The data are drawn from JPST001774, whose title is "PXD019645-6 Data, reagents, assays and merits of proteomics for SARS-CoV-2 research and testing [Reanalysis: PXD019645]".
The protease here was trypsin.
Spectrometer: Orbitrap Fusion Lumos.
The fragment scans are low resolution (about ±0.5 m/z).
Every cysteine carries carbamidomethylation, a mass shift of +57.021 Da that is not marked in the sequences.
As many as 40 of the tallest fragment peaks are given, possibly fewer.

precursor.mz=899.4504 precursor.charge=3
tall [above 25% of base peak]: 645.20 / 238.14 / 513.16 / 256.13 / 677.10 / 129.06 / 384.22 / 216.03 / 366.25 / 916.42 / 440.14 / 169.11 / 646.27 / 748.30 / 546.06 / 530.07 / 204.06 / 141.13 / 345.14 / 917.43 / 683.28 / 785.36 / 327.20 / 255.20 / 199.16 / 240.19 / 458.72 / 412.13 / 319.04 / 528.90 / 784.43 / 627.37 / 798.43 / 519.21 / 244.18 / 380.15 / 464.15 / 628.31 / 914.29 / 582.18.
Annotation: y2 = 204.06; a2 = 216.03; b2 = 244.18; y3 = 319.04; y5 = 519.21; b5 = 546.06; b6 = 645.20; y7 = 677.10; y8 = 748.30; y10 = 916.42; y10 M+1 = 917.43
Assignment: DKSSKVPSALAPASQEPSPAASAEADGK, 0.90
PTMs: none; Chemical formula: C113H186N32O44; Calculated mass: 2695.3301 Da; Mass error: -0.3 ppm; Explained intensity: 30%; Cleavages seen: 9 of 27